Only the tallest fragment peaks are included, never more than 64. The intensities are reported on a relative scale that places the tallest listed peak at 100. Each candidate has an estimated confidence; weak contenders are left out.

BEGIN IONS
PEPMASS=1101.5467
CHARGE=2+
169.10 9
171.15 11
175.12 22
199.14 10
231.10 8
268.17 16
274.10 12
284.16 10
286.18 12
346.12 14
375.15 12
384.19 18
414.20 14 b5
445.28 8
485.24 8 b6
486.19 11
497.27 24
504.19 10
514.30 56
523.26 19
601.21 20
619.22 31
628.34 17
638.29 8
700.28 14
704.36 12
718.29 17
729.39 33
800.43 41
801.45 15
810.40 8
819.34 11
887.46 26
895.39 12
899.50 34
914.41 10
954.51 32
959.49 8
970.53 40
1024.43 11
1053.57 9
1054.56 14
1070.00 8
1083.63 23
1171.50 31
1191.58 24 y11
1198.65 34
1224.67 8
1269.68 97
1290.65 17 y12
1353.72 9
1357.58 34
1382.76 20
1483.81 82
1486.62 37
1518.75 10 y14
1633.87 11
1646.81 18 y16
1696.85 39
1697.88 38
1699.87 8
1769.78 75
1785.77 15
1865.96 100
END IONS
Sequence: AAAAEAAGADIVGSDELIDEVSK - high
Modifications: none; Formula: C92H152N24O38; Theoretical neutral mass: 2201.0699 Da; Precursor mass error: +4.0 ppm; Explained intensity: 6%

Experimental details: Sample origin: Streptomyces rimosus subsp. rimosus. Digest: trypsin. What were the spectra measured on? Q Exactive HF. Fragment peaks have been charge-reduced to 1+ wherever their charge could be determined.